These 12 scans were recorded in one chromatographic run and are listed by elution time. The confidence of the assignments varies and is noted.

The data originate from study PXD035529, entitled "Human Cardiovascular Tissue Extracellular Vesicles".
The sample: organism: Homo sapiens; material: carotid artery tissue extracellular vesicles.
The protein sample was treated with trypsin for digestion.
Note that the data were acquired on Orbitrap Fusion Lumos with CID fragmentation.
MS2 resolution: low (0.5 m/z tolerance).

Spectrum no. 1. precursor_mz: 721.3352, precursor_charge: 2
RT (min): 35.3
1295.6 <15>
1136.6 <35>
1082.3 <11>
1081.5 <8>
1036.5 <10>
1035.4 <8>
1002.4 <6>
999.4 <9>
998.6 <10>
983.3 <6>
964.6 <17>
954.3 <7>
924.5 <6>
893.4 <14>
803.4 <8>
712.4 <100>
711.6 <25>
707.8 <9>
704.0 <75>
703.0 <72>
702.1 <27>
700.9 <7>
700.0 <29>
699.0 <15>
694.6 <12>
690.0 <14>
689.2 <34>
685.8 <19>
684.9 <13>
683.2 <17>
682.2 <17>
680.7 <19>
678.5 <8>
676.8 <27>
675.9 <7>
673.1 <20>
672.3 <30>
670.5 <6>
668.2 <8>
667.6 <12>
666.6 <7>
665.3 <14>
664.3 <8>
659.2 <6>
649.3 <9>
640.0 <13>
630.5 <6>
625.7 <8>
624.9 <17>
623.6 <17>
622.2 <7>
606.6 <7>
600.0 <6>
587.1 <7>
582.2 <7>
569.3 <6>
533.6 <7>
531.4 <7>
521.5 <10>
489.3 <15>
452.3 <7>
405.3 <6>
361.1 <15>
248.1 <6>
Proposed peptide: SW[Dioxidation]TAADM[Oxidation]AAQITK (0.85)
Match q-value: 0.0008 | Precursor neutral mass: 1440.656 Da
Labelled peaks: y2 (248.1), y4 (489.3), y8 (893.4), y9 (964.6), y10 (1035.4), y11 (1136.6), b6 (664.3), b10 (1081.5), b12 (1295.6), precursor-H2O++ (712.4)

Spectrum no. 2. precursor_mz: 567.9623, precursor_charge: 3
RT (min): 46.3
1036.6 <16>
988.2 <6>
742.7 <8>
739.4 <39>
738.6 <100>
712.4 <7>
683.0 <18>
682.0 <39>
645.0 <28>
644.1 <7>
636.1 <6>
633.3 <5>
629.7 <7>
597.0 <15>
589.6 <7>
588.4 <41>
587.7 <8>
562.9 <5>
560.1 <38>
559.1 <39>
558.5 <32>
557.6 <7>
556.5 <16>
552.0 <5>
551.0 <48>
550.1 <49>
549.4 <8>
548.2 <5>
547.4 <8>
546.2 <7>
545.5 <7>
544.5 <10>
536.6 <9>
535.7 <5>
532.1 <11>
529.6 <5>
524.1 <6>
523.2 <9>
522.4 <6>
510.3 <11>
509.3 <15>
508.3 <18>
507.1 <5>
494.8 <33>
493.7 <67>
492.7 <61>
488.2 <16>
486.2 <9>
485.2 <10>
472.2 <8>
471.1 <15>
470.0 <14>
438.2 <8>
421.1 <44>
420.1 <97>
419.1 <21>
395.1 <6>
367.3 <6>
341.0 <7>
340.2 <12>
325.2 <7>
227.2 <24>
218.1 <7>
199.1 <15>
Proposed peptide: LILGLM[Oxidation]M[Oxidation]PPAHYDAK (0.30)
Precursor neutral mass: 1700.865 Da
Labelled peaks: y2 (218.1), y5 (633.3), y9++ (523.2), y10++ (597.0), y12++ (682.0), y13++ (738.6), y13+++ (492.7), b2 (227.2), b3 (340.2), a2 or b4++ (199.1)

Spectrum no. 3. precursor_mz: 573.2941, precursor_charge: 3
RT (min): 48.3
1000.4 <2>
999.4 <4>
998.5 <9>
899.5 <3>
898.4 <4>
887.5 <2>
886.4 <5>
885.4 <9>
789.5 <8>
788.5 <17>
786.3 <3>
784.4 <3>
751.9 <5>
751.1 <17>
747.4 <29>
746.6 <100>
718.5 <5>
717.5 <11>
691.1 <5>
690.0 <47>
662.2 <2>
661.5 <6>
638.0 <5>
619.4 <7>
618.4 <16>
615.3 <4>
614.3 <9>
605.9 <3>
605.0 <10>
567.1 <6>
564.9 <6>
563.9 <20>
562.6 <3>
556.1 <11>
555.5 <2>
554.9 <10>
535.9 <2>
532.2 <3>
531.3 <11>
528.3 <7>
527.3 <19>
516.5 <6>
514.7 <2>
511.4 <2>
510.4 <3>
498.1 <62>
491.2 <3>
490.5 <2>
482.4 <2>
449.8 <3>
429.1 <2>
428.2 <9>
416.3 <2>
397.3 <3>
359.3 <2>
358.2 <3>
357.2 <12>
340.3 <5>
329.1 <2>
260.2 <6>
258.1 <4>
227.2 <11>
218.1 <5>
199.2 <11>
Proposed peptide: LILGLM[Oxidation]M[Dioxidation]PPAHYDAK (0.85)
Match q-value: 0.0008 | Precursor neutral mass: 1716.860 Da
Labelled peaks: y2 (218.1), y8 (898.4), y8++ (449.8), y9++ (531.3), y10++ (605.0), y11++ (661.5), y12++ (690.0), y13++ (746.6), y13+++ (498.1), b2 (227.2), b3 (340.3), b4 (397.3), b5 (510.4), b13++ (751.1), b14++ (786.3), a2 or b4++ (199.2)

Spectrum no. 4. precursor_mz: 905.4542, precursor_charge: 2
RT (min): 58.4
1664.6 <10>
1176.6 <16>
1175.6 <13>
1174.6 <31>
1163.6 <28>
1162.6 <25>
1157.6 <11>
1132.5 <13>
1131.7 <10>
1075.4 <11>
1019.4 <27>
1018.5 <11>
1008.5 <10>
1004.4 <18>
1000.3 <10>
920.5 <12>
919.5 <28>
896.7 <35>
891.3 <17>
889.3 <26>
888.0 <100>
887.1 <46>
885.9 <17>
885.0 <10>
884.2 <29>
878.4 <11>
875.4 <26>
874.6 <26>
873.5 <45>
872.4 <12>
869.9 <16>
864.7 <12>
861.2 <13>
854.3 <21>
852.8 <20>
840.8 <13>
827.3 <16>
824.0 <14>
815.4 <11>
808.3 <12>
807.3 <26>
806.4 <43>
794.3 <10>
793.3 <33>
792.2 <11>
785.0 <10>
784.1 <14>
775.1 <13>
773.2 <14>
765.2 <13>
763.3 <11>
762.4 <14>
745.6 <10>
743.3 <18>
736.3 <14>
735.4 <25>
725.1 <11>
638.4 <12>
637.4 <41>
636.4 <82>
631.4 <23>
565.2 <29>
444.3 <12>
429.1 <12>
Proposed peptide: LEEM[Dioxidation]INELAVAM[Oxidation]TAVK (0.85)
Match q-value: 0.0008 | Precursor neutral mass: 1808.894 Da
Labelled peaks: y5 (565.2), y6 (636.4), y7 (735.4), y8 (806.4), y9 (919.5), y11 (1162.6), b6 (762.4), b7 (891.3), b8 (1004.4), b9 (1075.4), b10 (1174.6), b10-NH3 (1157.6), precursor-H2O++ (896.7), y6 isotope (637.4), y7 isotope (736.3), y8 isotope (807.3), y9 isotope (920.5), b10 isotope (1175.6)

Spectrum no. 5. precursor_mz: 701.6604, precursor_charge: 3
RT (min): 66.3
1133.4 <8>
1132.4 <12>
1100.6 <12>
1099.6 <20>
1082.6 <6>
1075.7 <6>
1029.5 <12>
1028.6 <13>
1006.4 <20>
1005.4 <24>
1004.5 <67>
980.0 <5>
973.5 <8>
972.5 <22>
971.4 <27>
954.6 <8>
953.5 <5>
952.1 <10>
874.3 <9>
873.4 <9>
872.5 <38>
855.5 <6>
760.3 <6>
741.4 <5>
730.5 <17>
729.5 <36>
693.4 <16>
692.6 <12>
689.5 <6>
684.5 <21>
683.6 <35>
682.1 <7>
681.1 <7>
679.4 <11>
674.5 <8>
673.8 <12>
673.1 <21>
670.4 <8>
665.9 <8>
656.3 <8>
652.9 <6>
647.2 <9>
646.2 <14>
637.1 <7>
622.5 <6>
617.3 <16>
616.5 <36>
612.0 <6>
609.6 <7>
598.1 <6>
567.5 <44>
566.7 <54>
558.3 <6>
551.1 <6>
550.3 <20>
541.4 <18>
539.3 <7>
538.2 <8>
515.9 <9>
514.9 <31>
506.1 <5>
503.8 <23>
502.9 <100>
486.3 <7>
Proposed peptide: DSNTDILLVGAPM[Dioxidation]YM[Oxidation]GTEK (0.35)
Precursor neutral mass: 2101.959 Da
Labelled peaks: y8 (1004.5), y8++ (502.9), y9++ (538.2), y10 (1132.4), y10++ (566.7), y11++ (616.5), y12++ (673.1), y13++ (729.5), b6 (646.2), b8 (872.5), b9++ (486.3), b10 (1028.6), b10++ (514.9), b11 (1099.6), b11++ (550.3), b7-H2O (741.4), b11-NH3 (1082.6), b11-H2O++ (541.4), b8 isotope (873.4), y8 isotope (1005.4), b11 isotope (1100.6), y10 isotope (1133.4)

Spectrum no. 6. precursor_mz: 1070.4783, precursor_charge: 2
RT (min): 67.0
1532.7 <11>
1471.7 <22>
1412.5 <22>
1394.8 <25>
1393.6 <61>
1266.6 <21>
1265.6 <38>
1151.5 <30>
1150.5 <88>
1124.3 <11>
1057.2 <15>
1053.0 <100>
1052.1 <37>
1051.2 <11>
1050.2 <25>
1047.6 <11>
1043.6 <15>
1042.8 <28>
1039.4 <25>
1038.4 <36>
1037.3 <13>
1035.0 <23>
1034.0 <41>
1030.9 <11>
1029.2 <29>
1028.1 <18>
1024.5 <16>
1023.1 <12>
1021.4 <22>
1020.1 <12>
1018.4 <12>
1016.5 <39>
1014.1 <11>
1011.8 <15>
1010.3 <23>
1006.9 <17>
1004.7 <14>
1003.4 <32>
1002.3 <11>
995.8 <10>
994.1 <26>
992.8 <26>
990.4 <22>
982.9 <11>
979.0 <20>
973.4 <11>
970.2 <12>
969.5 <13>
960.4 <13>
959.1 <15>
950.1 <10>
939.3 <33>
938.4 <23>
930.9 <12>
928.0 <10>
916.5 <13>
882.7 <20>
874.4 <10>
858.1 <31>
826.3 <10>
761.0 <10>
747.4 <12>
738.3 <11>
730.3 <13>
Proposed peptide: DFLNQEGADPDSIEM[Dioxidation]VATR (0.40)
Precursor neutral mass: 2138.942 Da
Labelled peaks: y6 (738.3), y8 (938.4), y10 (1150.5), y11 (1265.6), y13 (1393.6), y17++ (939.3), b6 (747.4), b9 (990.4), b6-NH3 (730.3), b9-NH3 (973.4), y10 isotope (1151.5), y11 isotope (1266.6), y13 isotope (1394.8)

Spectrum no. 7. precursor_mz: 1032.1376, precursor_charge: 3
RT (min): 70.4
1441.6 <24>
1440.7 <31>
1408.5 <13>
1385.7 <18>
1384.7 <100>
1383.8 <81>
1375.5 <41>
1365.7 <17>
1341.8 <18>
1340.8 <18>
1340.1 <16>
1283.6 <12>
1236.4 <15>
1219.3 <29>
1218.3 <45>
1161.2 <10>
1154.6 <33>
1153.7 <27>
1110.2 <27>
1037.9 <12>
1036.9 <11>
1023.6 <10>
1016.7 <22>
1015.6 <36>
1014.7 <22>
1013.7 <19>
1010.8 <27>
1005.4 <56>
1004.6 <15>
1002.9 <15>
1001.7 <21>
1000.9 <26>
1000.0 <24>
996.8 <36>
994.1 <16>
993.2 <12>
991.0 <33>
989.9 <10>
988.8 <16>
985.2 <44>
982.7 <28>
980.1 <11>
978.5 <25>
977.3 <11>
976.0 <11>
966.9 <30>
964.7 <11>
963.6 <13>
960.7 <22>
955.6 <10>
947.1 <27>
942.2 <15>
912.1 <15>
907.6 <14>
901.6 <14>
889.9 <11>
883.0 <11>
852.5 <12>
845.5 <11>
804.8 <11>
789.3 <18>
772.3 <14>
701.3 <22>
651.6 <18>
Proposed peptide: TNISDEESEQATEM[Oxidation]LVHNAQNLM[Dioxidation]QSVK (0.25)
Precursor neutral mass: 3093.391 Da
Labelled peaks: y19++ (1110.2), y20++ (1153.7), y21++ (1218.3), y23++ (1340.1), y24++ (1383.8), b7 (789.3), b9 (1005.4), b22++ (1236.4), y11-H2O (1283.6), b7-NH3 (772.3)

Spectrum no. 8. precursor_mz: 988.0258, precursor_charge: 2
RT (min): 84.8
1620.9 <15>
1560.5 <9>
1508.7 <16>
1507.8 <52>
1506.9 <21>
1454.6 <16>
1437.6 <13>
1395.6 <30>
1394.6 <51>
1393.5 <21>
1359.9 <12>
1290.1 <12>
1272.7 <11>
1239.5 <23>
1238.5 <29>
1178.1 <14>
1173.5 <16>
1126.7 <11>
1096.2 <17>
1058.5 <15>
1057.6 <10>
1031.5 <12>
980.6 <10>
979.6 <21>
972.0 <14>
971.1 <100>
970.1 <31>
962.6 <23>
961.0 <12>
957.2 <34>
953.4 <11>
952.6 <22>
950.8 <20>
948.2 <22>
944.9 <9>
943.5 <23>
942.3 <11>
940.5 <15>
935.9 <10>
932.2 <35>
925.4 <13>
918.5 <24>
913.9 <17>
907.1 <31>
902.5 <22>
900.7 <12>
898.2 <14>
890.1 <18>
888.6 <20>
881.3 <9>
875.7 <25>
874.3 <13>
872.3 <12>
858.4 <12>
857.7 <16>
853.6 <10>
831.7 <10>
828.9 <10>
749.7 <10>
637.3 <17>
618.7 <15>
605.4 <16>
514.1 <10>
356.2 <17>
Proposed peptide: NQLILGVM[Dioxidation]GVDVSLEDIK (0.35)
Precursor neutral mass: 1974.037 Da
Labelled peaks: y8 (918.5), y13 (1393.5), y14 (1506.9), b3 (356.2), b10 (1057.6), b9-H2O (940.5)

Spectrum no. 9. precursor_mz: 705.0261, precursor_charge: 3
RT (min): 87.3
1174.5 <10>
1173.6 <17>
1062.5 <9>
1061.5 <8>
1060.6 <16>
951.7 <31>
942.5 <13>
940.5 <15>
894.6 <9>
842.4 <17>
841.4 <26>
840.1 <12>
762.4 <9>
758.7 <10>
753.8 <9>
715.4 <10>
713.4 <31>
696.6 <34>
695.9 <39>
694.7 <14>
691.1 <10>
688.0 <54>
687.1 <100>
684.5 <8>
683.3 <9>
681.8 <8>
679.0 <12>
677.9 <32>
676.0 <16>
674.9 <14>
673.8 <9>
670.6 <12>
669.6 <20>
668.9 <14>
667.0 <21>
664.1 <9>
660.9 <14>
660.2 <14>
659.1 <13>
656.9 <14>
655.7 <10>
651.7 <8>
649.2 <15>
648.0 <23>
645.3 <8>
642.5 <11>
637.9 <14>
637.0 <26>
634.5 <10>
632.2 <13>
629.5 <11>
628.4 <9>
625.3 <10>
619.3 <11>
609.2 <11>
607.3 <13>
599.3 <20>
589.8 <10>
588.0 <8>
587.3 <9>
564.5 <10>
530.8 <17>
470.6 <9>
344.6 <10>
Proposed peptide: VLLDAGFTNELVQNYW[Oxidation]SK (0.35)
Precursor neutral mass: 2112.056 Da
Labelled peaks: y4 (599.3), y5 (713.4), y6 (841.4), y7 (940.5), y15++ (894.6), b10++ (530.8), b11 (1173.6), b11++ (587.3), b12++ (637.0), y6 isotope (842.4), b11 isotope (1174.5)

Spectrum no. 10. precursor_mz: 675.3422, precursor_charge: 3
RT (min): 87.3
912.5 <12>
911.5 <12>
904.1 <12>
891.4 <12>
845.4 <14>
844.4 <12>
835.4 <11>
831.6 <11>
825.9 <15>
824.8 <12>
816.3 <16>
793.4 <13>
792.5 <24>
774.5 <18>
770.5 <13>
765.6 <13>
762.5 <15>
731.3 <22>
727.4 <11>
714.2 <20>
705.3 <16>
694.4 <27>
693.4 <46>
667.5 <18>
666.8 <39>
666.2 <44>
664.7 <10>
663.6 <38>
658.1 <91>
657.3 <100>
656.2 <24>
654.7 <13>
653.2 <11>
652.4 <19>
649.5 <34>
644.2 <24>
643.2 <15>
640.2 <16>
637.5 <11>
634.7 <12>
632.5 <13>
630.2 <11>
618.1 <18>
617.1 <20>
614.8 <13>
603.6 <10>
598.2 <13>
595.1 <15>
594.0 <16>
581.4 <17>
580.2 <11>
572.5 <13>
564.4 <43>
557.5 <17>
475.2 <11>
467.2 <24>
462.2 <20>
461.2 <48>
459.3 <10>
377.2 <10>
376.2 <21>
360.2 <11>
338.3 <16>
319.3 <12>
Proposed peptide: ELLELEALSM[Dioxidation]AVESTGTAK (0.90)
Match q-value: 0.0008 | Precursor neutral mass: 2023.005 Da
Labelled peaks: y3 (319.3), y4 (376.2), y6 (564.4), y7 (693.4), y8 (792.5), y11++ (557.5), y13++ (649.5), y17++ (891.4), b5 (598.2), b6 (727.4), b8 (911.5), b11++ (617.1), b12++ (666.2), b17++ (904.1), b12-H2O++ (657.3), y15++ or a7 (770.5), b14++ or y8-H2O (774.5), y7 isotope (694.4), y8 isotope (793.4)

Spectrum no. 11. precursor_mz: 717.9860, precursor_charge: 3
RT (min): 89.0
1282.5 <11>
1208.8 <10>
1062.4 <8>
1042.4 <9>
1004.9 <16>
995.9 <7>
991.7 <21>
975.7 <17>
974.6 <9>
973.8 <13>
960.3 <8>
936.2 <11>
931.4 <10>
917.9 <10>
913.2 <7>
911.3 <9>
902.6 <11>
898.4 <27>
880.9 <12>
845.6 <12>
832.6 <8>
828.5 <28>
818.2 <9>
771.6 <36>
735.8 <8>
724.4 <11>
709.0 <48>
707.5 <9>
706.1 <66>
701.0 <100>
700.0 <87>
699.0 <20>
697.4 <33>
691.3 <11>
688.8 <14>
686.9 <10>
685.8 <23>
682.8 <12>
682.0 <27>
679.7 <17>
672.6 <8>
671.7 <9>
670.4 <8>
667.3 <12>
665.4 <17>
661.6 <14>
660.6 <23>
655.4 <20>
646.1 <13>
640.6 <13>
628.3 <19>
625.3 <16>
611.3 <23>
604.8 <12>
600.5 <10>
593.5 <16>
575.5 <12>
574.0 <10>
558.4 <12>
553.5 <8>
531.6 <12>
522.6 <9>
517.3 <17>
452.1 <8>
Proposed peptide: GPDDILLGM[Dioxidation]FYDTDDASFK (0.40)
Precursor neutral mass: 2150.936 Da
Labelled peaks: y4 (452.1), y8 (898.4), y9++ (531.6), y10++ (604.8), y13++ (771.6), b6 (611.3), b7 (724.4), b13++ (735.8)

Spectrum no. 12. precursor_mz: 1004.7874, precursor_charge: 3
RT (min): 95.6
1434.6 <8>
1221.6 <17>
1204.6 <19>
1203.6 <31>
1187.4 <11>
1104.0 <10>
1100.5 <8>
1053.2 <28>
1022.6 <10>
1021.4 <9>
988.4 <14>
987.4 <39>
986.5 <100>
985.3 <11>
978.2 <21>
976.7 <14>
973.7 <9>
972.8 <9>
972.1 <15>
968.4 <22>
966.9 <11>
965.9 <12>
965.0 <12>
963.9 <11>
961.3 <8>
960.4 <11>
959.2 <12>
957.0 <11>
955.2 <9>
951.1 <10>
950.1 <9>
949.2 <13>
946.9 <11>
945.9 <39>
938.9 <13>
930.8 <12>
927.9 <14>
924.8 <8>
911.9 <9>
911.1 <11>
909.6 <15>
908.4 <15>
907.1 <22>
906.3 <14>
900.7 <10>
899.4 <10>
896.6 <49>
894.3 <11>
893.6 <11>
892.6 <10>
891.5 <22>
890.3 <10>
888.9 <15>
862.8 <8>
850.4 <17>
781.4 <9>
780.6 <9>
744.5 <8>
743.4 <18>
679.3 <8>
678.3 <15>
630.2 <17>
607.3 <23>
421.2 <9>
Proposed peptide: YDQATDTILTVTENIFSSM[Dioxidation]GDAGEM[Oxidation]VR (0.40)
Precursor neutral mass: 3011.340 Da
Labelled peaks: y3 (421.2), y5 (607.3), y6 (678.3), y8 (850.4), y10 (1100.5), y11 (1187.4), y14++ (781.4), y16++ (896.6), y17++ (945.9), y19++ (1053.2), b8 (908.4), b11 (1221.6), b17++ (957.0), b22++ (1203.6), y6 isotope (679.3)